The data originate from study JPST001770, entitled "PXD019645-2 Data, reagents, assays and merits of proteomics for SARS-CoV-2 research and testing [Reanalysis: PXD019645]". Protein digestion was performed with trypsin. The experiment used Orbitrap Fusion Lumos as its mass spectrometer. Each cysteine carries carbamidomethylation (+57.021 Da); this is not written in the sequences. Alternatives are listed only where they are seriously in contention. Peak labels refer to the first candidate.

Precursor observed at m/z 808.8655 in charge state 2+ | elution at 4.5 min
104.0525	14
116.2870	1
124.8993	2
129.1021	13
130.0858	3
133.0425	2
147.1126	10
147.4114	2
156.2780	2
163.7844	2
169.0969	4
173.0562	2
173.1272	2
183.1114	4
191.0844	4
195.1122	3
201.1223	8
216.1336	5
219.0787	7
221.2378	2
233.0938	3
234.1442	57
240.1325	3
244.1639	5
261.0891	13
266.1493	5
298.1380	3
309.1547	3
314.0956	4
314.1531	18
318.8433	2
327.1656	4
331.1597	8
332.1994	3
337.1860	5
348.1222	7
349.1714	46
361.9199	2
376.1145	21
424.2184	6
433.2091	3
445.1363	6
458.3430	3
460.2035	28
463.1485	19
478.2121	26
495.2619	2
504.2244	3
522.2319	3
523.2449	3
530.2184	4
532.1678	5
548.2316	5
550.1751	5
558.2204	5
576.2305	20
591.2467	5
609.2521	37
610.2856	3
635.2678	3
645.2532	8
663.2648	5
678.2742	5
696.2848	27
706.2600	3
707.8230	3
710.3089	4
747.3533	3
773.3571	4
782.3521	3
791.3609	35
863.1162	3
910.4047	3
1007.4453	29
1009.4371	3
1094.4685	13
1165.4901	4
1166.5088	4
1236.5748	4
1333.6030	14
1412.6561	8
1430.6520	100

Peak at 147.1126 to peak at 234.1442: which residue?
The spacing comes out at 87.0316. That corresponds to serine (S), residue mass 87.0320.

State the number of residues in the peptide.
Its length is 16 residues.

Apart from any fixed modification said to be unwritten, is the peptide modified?
None.

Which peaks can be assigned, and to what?
mz,ion
147.1126,y1+ +K
234.1442,y2+ +S
522.2319,y4+ +CQ
710.3089,y6+ +ST
1007.4453,y9+ +PEA
504.2244,y9++
1094.4685,y10+ +S
1333.6030,y13+ +PAA
1430.6520,y14+ +P
523.2449,b6+
610.2856,b7+ +S
129.1021,y1-H2O+
130.0858,y1-NH3+
216.1336,y2-H2O+
1412.6561,y14-H2O+
240.1325,int. PAA
266.1493,int. PPA
298.1380,int. PEA
327.1656,int. PAAS
337.1860,int. PPAA
424.2184,int. PPAAS
133.0425,imm. C(cam)

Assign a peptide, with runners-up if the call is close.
{"GEPPAASPEASTCQSK": "99%"}

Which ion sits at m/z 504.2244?
Identity of m/z 504.2244: y9++ - the last 9 residues (PEASTCQSK), charge 2+.

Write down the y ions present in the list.
y1, y2, y4, y6, y9, y10, y13 and y14.

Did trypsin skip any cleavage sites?
No, none.

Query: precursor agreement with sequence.
Expected m/z 808.8647; deviation +1.0 ppm.